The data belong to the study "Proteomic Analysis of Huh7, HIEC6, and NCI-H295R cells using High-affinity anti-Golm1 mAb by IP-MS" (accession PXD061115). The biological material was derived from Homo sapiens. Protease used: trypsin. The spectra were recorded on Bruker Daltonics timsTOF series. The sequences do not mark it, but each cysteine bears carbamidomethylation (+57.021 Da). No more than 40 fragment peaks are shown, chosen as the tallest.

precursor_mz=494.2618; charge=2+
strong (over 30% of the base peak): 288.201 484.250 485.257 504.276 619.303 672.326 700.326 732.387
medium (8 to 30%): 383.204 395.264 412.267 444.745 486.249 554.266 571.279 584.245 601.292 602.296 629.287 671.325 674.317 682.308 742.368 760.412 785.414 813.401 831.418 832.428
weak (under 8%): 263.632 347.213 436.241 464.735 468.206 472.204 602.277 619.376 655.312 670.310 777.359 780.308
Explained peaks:
mz,ion
732.387,y6
700.326,b6
485.257,p-H2O++
504.276,y4
288.201,y2
484.250,b4
672.326,a6
619.303,y5
444.745,y7++
813.401,b7
682.308,b6-H2O
785.414,a7
571.279,b5
601.292,y5-H2O
436.241,y7-NH3++
602.277,y5-NH3
Leading candidate: [Acetyl]-GRLDSELR [90%]
Modified residues: acetylation on the N-terminus
Molecular formula: C40H70N14O15
Monoisotopic mass: 986.5145 Da
Precursor mass error: -5.5 ppm
Intensity explained: 71%
Bonds covered: 7 of 7
Observed mass: 986.509 Da
Residues whose order the peaks leave open: none